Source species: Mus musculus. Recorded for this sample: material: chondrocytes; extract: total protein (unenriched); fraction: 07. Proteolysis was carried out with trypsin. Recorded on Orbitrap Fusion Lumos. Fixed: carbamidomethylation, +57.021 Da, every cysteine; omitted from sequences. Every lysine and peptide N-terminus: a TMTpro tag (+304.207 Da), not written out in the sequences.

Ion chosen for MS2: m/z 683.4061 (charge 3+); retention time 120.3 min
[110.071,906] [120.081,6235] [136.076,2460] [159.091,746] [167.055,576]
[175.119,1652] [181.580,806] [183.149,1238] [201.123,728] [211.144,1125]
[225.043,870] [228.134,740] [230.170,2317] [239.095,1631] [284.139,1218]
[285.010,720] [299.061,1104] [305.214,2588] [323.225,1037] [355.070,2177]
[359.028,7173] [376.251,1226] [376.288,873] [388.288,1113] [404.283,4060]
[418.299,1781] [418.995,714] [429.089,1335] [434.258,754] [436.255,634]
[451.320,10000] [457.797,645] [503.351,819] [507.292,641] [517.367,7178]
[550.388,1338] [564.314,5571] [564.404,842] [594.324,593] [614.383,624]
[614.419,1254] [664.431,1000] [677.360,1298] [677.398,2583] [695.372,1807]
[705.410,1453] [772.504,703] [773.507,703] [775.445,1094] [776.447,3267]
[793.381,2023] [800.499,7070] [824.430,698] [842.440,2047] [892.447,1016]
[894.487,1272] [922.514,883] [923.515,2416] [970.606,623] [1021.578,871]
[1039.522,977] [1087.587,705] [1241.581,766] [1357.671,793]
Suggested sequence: VLPWLGAIDDNVK
How sure: 0.99
Close rivals: none found
Molecular formula: C83[13C]14H156N18[15N]4O25
Precursor mass error: +0.1 ppm
Bond coverage: 9 of 12
Species: Mus musculus
Fragment matches:
451.320,y1
517.367,b2
800.499,b4
404.283,b1
305.214,intact tag
677.398,parent-H2O+++
550.388,y2
894.487,y5
614.419,b3
664.431,y3
376.288,a1
159.091,imm. W
772.504,a4
773.507,a4 iso1
970.606,b6